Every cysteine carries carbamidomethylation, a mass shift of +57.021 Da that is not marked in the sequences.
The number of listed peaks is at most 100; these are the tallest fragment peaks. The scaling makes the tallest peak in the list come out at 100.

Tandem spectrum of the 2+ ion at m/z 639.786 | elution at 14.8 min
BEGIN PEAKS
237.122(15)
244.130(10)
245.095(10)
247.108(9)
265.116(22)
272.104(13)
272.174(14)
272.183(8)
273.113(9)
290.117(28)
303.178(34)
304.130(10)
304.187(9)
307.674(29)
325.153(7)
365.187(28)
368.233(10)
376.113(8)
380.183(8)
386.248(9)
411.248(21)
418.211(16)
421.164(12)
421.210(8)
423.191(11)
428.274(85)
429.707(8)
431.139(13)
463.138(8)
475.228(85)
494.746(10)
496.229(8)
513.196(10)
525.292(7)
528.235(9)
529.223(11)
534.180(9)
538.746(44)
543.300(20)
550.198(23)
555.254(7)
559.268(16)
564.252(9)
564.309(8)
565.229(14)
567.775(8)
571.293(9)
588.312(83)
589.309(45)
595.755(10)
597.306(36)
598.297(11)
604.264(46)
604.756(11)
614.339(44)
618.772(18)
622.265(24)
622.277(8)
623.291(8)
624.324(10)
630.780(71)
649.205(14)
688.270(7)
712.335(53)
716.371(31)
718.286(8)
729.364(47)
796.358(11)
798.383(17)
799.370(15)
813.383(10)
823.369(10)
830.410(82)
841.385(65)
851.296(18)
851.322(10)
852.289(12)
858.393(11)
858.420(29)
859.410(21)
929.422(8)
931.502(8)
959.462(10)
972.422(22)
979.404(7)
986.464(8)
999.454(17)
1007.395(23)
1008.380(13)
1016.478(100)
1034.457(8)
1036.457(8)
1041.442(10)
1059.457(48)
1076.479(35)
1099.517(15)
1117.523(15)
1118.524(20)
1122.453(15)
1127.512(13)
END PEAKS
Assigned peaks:
b3-H2O	272.104
y2	272.174
b3	290.117
y5(2+)	307.674
y6(2+)	365.187
y3-NH3	411.248
b4	421.164
y3	428.274
y7(2+)	429.707
int(EDAD)	431.139
y4-H2O	525.292
y9(2+)	538.746
y4	543.300
b5	550.198
y10-NH3(2+)	595.755
y5-NH3	597.306
y10(2+)	604.264
y5	614.339
precursor-H2O(2+)	630.780
y6-NH3	712.335
y6	729.364
y7-NH3	841.385
b8	851.296
y8-NH3	972.422
a9	979.404
b9	1007.395
y9-NH3	1059.457
y9	1076.479
Assignment: AMSMEDADRPR, confident
Mods: none | Formula: C49H83N17O19S2 | Calculated monoisotopic mass: 1277.5493 Da | Share of listed intensity explained: 42% | Backbone bonds with an ion: 9 of 10 | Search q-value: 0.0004 | Neutral mass: 1277.557 Da | Stretches of unproven order: P10-R11

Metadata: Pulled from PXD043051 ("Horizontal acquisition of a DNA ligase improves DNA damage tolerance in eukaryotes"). The sample was sourced from Adineta vaga. Sample conditions: material: whole animal soluble protein extract. The proteins had been digested by trypsin. Note that the instrument was timsTOF Pro.